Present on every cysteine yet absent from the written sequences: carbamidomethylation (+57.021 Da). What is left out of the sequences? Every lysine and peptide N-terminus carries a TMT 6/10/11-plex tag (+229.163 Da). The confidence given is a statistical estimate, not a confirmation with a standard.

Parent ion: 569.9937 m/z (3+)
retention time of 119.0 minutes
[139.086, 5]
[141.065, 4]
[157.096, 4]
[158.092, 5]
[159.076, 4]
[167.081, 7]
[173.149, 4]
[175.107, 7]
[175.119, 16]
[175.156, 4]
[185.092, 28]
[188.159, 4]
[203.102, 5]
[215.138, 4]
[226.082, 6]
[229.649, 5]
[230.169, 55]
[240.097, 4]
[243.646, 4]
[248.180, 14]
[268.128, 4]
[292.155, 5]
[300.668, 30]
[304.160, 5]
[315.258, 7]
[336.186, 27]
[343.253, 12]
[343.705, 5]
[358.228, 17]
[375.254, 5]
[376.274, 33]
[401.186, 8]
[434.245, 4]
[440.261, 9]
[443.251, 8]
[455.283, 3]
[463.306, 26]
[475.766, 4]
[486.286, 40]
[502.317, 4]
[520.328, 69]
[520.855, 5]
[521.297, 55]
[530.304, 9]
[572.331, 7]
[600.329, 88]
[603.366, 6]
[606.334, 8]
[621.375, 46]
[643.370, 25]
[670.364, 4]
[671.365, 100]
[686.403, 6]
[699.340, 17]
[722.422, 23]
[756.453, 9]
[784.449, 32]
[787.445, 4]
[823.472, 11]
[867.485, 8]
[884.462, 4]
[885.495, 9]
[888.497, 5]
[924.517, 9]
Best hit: GAQNALTTTTGSK (99%)
PTMs: only the fixed ones
Elemental formula: C66[13C]8H128N18[15N]2O25
Calculated mass: 1706.9569 Da
Precursor mass error: +1.4 ppm
Bond coverage: 11 of 12
Residues the ladder does not order: G1-A2
Peaks accounted for: 376.274 = y1, 463.306 = y2, 520.328 = y3, 621.375 = y4, 722.422 = y5, 823.472 = y6, 924.517 = y7, 358.228 = b2, 486.286 = b3, 600.329 = b4, 671.365 = b5, 784.449 = b6, 885.495 = b7, 502.317 = y3-H2O, 603.366 = y4-H2O, 867.485 = b7-H2O, 572.331 = a4, 643.370 = a5, 756.453 = a6, 141.065 = int(TG-H2O), 159.076 = int(TG), 175.107 = int(TT-CO), 185.092 = int(TT-H2O), 203.102 = int(TT), 215.138 = int(LT), 230.169 = intact tag

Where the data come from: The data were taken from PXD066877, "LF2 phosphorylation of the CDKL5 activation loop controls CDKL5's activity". This sample is of Chlamydomonas reinhardtii origin. The sample: method: TMT 6-plex, Q Exactive Plus. Proteolysis: trypsin. Fragmentation | HCD.